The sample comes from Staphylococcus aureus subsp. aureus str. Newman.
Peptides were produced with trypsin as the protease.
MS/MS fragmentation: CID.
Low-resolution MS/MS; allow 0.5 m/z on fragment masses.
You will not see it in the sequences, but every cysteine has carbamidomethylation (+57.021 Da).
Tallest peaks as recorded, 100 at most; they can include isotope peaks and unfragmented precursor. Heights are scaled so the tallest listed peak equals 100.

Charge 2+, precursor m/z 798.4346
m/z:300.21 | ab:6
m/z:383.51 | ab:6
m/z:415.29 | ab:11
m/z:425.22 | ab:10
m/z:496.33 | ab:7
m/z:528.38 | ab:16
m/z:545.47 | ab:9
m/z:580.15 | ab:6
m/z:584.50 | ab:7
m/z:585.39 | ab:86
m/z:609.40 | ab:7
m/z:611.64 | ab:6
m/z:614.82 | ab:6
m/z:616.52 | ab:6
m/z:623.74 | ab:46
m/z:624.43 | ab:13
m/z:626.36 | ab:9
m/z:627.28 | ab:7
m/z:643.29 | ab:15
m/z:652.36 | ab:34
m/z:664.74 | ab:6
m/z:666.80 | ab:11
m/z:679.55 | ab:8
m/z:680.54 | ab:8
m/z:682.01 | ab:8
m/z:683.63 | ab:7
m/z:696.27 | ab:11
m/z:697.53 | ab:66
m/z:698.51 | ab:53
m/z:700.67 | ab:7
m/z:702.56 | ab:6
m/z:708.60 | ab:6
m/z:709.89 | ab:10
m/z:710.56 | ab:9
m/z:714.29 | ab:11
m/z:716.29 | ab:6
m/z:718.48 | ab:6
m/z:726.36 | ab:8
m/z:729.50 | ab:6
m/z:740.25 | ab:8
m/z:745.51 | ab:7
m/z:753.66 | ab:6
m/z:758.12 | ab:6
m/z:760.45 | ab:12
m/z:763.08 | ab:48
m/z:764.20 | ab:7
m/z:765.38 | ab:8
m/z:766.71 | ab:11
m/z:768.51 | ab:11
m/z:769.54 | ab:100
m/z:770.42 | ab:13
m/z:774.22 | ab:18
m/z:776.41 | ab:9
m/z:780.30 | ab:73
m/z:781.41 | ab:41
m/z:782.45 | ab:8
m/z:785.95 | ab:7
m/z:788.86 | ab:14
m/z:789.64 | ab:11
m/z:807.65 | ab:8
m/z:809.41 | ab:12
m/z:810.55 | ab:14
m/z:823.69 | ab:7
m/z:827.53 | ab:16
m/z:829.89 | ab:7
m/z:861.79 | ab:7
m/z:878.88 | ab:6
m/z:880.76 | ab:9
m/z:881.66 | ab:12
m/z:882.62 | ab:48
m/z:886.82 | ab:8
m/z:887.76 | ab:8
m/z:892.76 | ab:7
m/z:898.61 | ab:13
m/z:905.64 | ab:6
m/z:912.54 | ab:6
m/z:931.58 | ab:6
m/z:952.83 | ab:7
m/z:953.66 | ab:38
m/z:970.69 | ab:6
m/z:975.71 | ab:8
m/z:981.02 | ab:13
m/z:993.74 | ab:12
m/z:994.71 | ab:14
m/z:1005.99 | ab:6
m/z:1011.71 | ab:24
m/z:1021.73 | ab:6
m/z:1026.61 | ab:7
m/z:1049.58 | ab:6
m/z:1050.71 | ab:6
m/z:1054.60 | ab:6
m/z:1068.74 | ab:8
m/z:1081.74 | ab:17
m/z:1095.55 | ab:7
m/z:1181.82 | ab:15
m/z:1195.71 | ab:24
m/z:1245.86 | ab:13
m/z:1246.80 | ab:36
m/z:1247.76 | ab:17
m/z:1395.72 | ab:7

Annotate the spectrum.
300.21 y2; 415.29 y3; 528.38 y4; 585.39 y5; 626.36 b6-17; 769.54 y7; 770.42 y7+i; 810.55 b8-17; 827.53 b8; 881.66 b9-17; 882.62 y8; 898.61 b9; 953.66 y9; 993.74 b10-18; 994.71 b10-17; 1011.71 b10; 1050.71 b11-18; 1068.74 b11; 1081.74 y10; 1181.82 b12; 1195.71 y11

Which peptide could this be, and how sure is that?
VTSLNQAIALGIDDR[Label:13C(6)15N(4)]
Assignment confidence: 99%
Could also be: nothing close

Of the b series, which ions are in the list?
b8, b9, b10, b11 and b12.